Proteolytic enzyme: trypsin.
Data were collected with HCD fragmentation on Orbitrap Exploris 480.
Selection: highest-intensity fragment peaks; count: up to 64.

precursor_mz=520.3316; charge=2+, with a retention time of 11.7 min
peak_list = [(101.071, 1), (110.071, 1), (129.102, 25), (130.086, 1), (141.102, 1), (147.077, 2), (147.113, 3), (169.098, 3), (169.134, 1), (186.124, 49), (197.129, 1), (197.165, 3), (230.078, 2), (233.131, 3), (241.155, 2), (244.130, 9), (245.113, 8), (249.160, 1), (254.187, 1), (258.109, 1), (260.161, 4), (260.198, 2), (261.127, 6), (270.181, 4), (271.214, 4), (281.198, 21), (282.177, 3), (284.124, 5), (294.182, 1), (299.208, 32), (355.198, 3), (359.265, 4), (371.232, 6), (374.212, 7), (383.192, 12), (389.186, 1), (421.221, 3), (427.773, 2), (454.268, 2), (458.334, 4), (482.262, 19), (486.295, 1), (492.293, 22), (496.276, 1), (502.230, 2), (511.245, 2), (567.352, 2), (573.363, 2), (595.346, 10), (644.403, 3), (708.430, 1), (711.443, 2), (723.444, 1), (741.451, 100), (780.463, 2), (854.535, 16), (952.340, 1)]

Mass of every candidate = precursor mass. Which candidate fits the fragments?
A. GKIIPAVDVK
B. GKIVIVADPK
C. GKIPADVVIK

Choose C, GKIPADVVIK.

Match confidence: confident
Peak assignments: 741.451 (y(7)+), 186.124 (b(2)+), 299.208 (b(3)+), 129.102 (y(1)-H2O+), 281.198 (b(3)-H2O+), 482.262 (PADVV internal), 854.535 (y(8)+), 383.192 (PADV internal), 595.346 (PADVVI internal), 371.232 (y(7)++), 284.124 (PAD internal), 458.334 (y(4)+), 359.265 (y(3)+), 271.214 (a(3)+), 644.403 (y(6)+), 169.098 (b(2)-NH3+), 147.113 (y(1)+), 260.198 (y(2)+), 573.363 (y(5)+), 427.773 (y(8)++), 780.463 (b(8)+), 130.086 (y(1)-NH3+), 723.444 (y(7)-H2O+)